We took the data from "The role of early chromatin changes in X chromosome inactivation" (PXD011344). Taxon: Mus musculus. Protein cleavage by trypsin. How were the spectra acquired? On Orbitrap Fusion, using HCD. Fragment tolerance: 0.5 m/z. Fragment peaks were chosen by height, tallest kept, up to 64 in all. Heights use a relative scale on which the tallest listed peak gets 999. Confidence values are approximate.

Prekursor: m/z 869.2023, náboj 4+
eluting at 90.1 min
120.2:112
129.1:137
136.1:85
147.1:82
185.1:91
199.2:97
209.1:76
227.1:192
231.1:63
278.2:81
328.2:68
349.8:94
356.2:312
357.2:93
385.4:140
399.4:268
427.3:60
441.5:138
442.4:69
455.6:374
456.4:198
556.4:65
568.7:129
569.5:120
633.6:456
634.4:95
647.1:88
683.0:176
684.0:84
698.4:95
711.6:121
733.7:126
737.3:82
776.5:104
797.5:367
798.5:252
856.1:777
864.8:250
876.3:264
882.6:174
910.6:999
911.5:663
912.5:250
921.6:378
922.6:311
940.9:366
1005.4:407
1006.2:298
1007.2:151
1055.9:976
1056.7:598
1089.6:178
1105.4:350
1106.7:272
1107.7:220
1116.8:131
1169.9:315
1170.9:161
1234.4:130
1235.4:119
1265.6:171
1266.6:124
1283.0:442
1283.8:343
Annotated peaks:
921.6  y7
1106.7  y9 +GK
647.1  y11(2+) +SV
876.3  y15(2+)
940.9  y16(2+) +E
1005.4  y17(2+) +E
1055.9  y18(2+) +T
1105.4  y19(2+) +V
737.3  y19(3+)
1169.9  y20(2+) +E
1234.4  y21(2+) +E
1283.0  y22(2+) +P
209.1  b2 +AH
356.2  b3 +F
698.4  b6 +RGE
349.8  b6(2+)
797.5  b7 +V
399.4  b7(2+)
910.6  b8 +L
1265.6  b11 +PEE
633.6  b11(2+)
683.0  b12(2+) +V
733.7  b13(2+) +T
328.2  a3
711.6  y12(2+) or y5
1089.6  y9-17 or y28(3+)
864.8  precursor-18(4+)
120.2  F immonium
136.1  Y immonium
357.2  b3+i
911.5  b8+i
1107.7  y9+i
1266.6  b11+i
Top candidate: AHFRGEVLPEEVTEESLEESVGKPLYLIFR
How sure: 99%
Close rivals: -
Modified residues: none; Calculated mass: 3472.7878 Da; Mass error: -2.2 ppm; Backbone bonds with an ion: 15 of 29; Source protein: Integrator complex subunit 3 (Ints3, Q7TPD0)